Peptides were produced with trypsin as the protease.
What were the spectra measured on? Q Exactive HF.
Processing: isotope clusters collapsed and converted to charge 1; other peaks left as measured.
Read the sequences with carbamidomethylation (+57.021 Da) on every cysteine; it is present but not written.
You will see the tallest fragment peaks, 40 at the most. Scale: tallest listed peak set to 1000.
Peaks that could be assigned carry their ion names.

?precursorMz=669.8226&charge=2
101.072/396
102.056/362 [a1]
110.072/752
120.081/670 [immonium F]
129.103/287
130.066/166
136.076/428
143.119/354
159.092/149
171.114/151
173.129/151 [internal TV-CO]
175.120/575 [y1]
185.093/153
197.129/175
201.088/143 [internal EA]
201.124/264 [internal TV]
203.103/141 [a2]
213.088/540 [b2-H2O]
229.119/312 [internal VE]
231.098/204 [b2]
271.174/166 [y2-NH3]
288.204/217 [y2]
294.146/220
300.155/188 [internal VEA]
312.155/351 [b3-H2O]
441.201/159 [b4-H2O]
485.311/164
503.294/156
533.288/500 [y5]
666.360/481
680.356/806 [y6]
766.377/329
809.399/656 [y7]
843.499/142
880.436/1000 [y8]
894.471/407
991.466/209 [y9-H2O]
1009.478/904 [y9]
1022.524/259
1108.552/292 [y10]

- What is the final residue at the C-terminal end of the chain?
  Residue: arginine (R).

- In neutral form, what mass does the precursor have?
  Using (m/z − 1.00728) × 2, the mass is 1337.631 Da.

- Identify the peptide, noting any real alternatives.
  #1 ETVEAEFGGMLR 0.99

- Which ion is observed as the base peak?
  m/z: 880.436 | Ion: y8 | Description: the last 8 residues (AEFGGMLR), charge 1+

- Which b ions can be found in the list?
  b2.

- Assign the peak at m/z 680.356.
  At m/z 680.356 the ion is y6, which denotes the last 6 residues (FGGMLR), charge 1+.